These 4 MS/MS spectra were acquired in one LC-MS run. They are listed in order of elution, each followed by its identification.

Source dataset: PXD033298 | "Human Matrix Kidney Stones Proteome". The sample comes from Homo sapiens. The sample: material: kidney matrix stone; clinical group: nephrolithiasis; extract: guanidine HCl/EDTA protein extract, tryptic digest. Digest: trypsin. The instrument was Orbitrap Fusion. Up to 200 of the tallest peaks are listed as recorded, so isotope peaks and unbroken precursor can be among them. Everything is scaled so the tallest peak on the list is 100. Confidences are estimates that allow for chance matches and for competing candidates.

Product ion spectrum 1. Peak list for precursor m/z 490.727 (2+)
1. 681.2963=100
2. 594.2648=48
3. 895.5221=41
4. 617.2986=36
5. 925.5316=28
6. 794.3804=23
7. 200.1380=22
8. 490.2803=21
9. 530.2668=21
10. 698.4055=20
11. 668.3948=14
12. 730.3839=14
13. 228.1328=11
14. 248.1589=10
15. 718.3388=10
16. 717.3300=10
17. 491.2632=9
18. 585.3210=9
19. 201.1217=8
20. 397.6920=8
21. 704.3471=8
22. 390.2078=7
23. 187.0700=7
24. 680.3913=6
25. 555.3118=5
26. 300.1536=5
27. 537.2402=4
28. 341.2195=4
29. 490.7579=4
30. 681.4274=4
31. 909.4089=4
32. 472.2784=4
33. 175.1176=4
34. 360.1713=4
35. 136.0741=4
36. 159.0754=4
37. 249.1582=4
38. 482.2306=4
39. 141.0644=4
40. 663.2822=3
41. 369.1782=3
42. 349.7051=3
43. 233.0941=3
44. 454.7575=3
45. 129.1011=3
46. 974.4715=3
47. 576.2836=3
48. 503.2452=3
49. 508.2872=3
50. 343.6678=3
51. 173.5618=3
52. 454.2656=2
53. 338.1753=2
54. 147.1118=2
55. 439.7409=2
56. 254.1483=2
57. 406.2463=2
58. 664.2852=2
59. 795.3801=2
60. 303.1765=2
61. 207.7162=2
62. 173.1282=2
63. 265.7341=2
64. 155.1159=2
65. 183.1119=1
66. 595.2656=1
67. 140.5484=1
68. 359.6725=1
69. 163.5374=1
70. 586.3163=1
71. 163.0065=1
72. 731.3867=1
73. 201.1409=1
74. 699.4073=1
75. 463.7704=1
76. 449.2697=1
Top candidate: ADLSGM(ox)SGAR
Confidence in the match: 99%
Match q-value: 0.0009
Protein: Leukocyte elastase inhibitor (SERPINB1, P30740)
Protein's organism: Homo sapiens
Labelled peaks: 681.2963 [y7]; 594.2648 [y6]; 617.2986 [y7-CH4SO]; 794.3804 [y8]; 530.2668 [y6-CH4SO]; 730.3839 [y8-CH4SO]; 397.6920 [y8++]; 390.2078 [y4]; 187.0700 [b2]; 300.1536 [b3]; 537.2402 [y5]; 909.4089 [y9]; 175.1176 [y1]; 159.0754 [a2]; 663.2822 [y7-H2O]; 369.1782 [b4-H2O]; 664.2852 [y7-H2O M+1]; 795.3801 [y8 M+1]; 303.1765 [y3]; 595.2656 [y6 M+1]; 731.3867 [y8-CH4SO M+1]

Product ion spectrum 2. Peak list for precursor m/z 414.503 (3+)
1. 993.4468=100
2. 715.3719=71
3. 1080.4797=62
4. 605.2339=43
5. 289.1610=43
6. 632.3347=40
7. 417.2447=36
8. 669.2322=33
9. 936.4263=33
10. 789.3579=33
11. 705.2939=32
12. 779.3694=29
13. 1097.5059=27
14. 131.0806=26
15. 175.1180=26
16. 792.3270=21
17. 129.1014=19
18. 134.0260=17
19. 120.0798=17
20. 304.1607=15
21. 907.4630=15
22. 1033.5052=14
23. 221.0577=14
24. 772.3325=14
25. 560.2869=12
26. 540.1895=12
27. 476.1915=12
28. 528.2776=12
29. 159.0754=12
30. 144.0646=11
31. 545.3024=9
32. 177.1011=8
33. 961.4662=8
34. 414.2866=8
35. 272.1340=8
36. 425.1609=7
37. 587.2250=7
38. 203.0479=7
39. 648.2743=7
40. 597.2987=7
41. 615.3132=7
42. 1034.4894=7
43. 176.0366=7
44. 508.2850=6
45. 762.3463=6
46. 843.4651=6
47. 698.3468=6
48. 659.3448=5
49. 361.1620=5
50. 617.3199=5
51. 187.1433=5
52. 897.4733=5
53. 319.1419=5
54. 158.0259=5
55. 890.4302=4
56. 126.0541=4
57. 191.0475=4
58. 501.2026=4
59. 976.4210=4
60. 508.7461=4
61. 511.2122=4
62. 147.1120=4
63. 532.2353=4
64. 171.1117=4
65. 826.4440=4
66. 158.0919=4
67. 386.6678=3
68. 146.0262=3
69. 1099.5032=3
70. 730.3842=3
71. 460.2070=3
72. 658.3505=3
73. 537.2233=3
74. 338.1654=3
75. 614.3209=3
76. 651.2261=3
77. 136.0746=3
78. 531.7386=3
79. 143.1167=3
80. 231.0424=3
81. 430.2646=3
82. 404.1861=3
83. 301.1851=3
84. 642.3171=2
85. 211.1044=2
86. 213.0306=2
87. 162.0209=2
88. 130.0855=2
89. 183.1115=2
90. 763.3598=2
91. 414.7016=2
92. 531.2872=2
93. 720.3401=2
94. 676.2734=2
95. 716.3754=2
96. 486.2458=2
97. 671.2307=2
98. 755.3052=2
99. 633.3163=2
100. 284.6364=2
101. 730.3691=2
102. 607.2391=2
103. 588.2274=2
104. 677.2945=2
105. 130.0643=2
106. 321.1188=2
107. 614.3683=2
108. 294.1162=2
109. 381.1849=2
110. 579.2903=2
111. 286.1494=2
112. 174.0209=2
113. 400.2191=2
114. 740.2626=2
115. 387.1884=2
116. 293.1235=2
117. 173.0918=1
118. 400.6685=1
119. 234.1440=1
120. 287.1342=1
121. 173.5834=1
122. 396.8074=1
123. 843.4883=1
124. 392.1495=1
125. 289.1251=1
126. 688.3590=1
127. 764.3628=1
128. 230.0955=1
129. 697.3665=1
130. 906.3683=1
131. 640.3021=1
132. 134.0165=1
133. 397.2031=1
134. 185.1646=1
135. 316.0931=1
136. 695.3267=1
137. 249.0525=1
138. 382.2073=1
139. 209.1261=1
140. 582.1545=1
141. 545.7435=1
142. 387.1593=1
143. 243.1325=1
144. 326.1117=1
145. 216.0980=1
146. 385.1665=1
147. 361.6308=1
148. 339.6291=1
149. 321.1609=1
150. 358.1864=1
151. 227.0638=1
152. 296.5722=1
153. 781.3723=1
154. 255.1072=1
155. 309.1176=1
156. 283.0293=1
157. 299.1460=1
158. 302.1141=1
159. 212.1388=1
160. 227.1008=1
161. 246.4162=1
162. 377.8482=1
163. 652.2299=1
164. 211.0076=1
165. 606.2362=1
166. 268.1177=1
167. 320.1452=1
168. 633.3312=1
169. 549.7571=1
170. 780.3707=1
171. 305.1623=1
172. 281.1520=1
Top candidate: C[+58.0055]SGFNDRDNR
Confidence in the match: 90%
Protein: Uromodulin (UMOD, P07911)
Protein's organism: Homo sapiens
Labelled peaks: 993.4468 [y8]; 1080.4797 [y9]; 289.1610 [y2]; 936.4263 [y7]; 789.3579 [y6]; 175.1180 [y1]; 134.0260 [a1]; 120.0798 [immonium F]; 221.0577 [a2]; 772.3325 [y6-NH3]; 560.2869 [y4]; 272.1340 [y2-NH3]; 319.1419 [internal GFN]; 501.2026 [internal NDRD]; 976.4210 [y8-NH3]; 532.2353 [y9-NH3++]; 158.0919 [y1-NH3]; 386.6678 [y6-NH3++]; 460.2070 [y7-NH3++]; 531.7386 [y9-H2O++]; 231.0424 [b2-H2O]; 404.1861 [y3]; 249.0525 [b2]; 387.1593 [y3-NH3]; 320.1452 [internal GFN M+1]

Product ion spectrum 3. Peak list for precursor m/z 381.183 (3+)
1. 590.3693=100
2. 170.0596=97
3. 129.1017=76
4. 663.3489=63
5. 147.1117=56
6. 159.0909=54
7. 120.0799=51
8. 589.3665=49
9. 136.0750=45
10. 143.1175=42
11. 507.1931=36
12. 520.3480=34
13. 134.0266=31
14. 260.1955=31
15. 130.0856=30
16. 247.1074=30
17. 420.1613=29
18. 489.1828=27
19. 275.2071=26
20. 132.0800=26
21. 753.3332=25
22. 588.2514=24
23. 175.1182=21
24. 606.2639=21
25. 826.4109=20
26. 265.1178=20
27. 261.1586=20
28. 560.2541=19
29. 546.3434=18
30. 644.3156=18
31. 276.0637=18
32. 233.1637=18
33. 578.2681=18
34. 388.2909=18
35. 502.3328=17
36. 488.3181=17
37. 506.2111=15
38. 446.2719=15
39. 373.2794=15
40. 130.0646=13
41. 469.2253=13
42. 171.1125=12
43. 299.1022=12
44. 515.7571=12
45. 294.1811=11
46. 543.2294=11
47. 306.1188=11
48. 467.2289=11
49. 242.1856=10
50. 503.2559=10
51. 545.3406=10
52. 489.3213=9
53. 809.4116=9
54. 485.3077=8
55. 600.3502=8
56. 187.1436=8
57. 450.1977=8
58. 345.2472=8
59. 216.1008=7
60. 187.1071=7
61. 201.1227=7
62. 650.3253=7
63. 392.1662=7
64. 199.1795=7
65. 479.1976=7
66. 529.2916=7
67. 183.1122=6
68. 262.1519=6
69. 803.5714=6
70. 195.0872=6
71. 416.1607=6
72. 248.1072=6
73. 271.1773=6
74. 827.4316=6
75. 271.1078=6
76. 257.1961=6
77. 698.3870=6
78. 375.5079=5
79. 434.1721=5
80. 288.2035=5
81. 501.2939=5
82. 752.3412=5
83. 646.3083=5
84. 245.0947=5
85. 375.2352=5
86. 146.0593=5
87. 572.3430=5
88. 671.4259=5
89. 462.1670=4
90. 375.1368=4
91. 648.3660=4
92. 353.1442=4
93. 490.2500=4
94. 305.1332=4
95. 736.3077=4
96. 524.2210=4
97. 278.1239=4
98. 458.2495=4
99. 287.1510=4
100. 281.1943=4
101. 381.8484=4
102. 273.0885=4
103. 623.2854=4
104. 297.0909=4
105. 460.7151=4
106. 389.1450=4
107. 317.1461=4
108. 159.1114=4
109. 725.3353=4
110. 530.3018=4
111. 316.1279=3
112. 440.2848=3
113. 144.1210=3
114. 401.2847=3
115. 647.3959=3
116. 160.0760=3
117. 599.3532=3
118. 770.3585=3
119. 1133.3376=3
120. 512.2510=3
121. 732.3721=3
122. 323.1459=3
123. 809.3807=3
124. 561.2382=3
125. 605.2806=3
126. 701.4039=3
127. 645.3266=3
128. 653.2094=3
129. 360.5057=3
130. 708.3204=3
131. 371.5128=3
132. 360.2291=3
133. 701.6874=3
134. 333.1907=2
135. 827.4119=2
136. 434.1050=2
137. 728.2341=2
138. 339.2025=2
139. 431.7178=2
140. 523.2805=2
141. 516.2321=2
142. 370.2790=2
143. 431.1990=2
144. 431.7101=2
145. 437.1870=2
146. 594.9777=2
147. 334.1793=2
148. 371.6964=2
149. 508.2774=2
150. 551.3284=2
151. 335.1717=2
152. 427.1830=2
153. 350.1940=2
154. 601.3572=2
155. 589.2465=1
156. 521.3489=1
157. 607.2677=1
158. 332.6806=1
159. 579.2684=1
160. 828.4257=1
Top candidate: WEYC[+58.0055]NLKK
Confidence in the match: 90%
Protein: Plasminogen (PLG, P00747)
Protein's organism: Homo sapiens
Labelled peaks: 129.1017 [y1-H2O]; 663.3489 [y5]; 147.1117 [y1]; 159.0909 [immonium W]; 136.0750 [immonium Y]; 130.0856 [y1-NH3]; 275.2071 [y2]; 826.4109 [y6]; 388.2909 [y3]; 502.3328 [y4]; 469.2253 [y7-H2O++]; 485.3077 [y4-NH3]; 257.1961 [y2-H2O]; 375.5079 [precursor-NH3+++]; 389.1450 [internal C[+58.0055]NL]; 316.1279 [b2]; 809.3807 [y6-NH3]; 827.4119 [y6 M+1]; 370.2790 [y3-H2O]

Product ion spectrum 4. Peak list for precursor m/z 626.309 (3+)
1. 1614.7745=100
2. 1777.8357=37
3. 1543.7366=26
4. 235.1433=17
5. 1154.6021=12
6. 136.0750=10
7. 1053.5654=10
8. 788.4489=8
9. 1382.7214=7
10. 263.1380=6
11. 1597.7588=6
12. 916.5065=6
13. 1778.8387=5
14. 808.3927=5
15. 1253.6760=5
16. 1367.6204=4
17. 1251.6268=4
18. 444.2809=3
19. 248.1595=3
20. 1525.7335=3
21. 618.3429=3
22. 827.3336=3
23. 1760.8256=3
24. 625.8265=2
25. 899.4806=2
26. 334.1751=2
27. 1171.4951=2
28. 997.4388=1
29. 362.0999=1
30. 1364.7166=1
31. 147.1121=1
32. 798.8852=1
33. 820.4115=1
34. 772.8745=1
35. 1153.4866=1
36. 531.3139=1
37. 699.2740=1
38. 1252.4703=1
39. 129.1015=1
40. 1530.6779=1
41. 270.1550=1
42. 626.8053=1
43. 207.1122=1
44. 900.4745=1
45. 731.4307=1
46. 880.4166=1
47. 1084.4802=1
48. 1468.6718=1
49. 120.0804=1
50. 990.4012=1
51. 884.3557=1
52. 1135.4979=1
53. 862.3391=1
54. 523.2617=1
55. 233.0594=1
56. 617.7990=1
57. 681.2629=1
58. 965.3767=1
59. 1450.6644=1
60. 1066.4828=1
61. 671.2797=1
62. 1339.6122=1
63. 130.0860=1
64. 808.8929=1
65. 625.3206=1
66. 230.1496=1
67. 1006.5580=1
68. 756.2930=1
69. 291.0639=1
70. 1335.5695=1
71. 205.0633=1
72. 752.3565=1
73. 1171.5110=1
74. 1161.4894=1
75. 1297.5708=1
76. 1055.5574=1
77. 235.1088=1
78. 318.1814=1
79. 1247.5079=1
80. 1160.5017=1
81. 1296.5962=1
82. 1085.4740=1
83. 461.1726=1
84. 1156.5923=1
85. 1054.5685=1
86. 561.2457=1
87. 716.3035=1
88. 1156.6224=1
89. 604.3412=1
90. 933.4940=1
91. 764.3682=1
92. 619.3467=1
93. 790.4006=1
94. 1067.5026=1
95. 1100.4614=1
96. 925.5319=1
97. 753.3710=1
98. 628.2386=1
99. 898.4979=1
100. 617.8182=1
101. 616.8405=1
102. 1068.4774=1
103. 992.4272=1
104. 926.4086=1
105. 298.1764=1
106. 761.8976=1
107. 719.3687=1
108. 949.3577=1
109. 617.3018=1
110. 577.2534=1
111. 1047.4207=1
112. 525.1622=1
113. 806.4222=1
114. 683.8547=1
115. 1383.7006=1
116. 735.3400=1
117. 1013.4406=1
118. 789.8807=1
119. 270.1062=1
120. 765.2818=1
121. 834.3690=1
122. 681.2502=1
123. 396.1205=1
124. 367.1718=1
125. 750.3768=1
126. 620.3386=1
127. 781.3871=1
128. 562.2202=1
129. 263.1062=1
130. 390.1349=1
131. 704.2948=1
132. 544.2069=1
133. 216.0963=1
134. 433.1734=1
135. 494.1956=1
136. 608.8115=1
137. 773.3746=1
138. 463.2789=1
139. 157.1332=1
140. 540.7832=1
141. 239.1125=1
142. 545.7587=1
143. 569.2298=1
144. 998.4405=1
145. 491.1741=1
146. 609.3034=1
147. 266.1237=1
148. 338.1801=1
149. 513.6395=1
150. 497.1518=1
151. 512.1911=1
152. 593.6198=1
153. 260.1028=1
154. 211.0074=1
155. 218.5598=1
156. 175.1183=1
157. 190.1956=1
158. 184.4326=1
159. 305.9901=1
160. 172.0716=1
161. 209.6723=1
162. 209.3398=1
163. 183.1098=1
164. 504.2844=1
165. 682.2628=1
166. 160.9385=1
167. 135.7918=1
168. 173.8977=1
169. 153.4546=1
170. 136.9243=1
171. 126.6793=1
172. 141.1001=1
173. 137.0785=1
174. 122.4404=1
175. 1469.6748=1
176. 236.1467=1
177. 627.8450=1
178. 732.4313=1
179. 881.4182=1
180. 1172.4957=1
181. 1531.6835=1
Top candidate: VYAC[+58.0055]EVTHQGLSSPVTK
Confidence in the match: 90%
Labelled peaks: 1614.7745 [y15]; 1777.8357 [y16]; 1543.7366 [y14]; 235.1433 [a2]; 1154.6021 [y11]; 136.0750 [immonium Y]; 1053.5654 [y10]; 788.4489 [y8]; 1382.7214 [y13]; 263.1380 [b2]; 1597.7588 [y15-NH3]; 916.5065 [y9]; 1778.8387 [y16 M+1]; 1253.6760 [y12]; 444.2809 [y4]; 248.1595 [y2]; 1525.7335 [y14-H2O]; 618.3429 [y6]; 899.4806 [y9-NH3]; 334.1751 [b3]; 362.0999 [internal AC[+58.0055]E]; 1364.7166 [y13-H2O]; 147.1121 [y1]; 798.8852 [y15-H2O++]; 531.3139 [y5]; 129.1015 [y1-H2O]; 1530.6779 [b14]; 207.1122 [internal YA-CO]; 731.4307 [y7]; 880.4166 [y16-H2O++]; 233.0594 [internal AC[+58.0055]]; 130.0860 [y1-NH3]; 230.1496 [y2-H2O]; 291.0639 [internal C[+58.0055]E]; 205.0633 [internal AC[+58.0055]-CO]; 235.1088 [internal YA]; 1054.5685 [y10 M+1]; 619.3467 [y6 M+1]; 898.4979 [y9-H2O]; 298.1764 [internal PVT]; 525.1622 [internal YAC[+58.0055]E]; 396.1205 [internal YAC[+58.0055]]; 367.1718 [internal THQ]; 239.1125 [internal TH]; 266.1237 [internal HQ]; 338.1801 [internal VTH]; 137.0785 [immonium Y M+1]; 236.1467 [a2 M+1]; 732.4313 [y7 M+1]; 1531.6835 [b14 M+1]